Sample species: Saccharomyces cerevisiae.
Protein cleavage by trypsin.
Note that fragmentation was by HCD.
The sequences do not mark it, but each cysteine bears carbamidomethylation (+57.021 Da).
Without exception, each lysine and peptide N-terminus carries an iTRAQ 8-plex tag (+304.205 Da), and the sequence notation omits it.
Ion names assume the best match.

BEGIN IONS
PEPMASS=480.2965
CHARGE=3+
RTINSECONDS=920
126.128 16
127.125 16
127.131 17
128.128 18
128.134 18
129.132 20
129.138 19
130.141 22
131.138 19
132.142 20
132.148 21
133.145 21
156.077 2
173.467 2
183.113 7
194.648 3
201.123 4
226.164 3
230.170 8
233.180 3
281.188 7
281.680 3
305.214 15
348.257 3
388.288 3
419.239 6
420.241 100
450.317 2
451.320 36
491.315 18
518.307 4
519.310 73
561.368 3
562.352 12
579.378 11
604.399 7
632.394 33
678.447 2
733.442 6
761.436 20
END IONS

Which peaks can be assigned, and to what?
451.320 = y1 +K; 226.164 = y1^2; 579.378 = y2 +Q; 678.447 = y3 +V; 420.241 = b1 +D; 519.310 = b2 +V; 632.394 = b3 +L; 761.436 = b4 +E; 561.368 = y2-18; 562.352 = y2-17; 281.680 = y2-17^2; 491.315 = a2; 604.399 = a3; 733.442 = a4; 305.214 = tag ion

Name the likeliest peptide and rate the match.
DVLEVQK
ID confidence: 0.99
Other possibilities: -

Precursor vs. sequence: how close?
Since the calculated m/z is 480.2957, the error works out to +1.7 ppm.

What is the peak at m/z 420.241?
Ion: b1. m/z: 420.241. Corresponds to the first residue (D), charge 1+.

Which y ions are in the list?
y1, y2 and y3.

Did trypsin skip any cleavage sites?
Missed sites: 0.